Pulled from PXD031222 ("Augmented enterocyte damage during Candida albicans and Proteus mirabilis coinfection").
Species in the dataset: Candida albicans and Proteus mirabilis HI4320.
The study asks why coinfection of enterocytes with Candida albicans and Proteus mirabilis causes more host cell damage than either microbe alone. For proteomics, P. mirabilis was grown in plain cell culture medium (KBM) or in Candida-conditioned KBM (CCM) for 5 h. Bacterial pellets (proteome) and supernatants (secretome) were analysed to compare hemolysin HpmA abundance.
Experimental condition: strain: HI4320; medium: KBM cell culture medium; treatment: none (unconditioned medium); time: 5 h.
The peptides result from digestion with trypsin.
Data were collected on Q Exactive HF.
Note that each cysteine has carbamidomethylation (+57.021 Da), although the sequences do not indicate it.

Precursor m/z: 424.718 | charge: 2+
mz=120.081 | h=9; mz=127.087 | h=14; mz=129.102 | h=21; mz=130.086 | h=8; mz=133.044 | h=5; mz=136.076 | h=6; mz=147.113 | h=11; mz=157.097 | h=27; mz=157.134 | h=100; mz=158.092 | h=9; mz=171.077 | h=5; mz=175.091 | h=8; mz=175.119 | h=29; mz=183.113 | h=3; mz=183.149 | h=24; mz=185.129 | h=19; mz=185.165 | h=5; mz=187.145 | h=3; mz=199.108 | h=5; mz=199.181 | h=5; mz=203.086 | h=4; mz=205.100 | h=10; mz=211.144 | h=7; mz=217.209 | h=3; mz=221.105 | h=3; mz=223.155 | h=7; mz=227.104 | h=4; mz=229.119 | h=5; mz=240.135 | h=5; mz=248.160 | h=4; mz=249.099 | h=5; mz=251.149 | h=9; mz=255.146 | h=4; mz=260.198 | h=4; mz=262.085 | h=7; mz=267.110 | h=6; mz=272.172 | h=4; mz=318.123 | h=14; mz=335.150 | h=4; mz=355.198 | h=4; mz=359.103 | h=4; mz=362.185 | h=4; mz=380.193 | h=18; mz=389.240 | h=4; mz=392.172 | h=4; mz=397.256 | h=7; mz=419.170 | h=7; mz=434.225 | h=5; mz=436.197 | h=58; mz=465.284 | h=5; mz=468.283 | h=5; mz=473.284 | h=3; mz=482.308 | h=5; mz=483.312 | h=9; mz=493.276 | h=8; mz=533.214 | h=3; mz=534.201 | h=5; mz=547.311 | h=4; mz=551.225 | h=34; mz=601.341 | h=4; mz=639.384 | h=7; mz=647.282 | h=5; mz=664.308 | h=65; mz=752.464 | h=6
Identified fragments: 175.12 is y1 +R, 335.15 is y2 +C, 436.20 is y3 +T, 551.23 is y4 +D, 664.31 is y5 +L, 185.13 is b2 +AI, 158.09 is y1-NH3, 318.12 is y2-NH3, 419.17 is y3-NH3, 533.21 is y4-H2O, 534.20 is y4-NH3, 267.11 is y4-H2O(2+), 647.28 is y5-NH3, 380.19 is y6-H2O(2+), 157.13 is a2, 229.12 is internal-LD, 262.09 is internal-TC, 133.04 is C(cam) immonium
Assignment: AILDTCR (very strong, 99%)
Modified residues: only the fixed ones
Formula: C34H61N11O12S
Matched intensity: 56%
Bonds covered: 5 of 6
Taxon: Proteus mirabilis
Order not shown by the fragments: A1-I2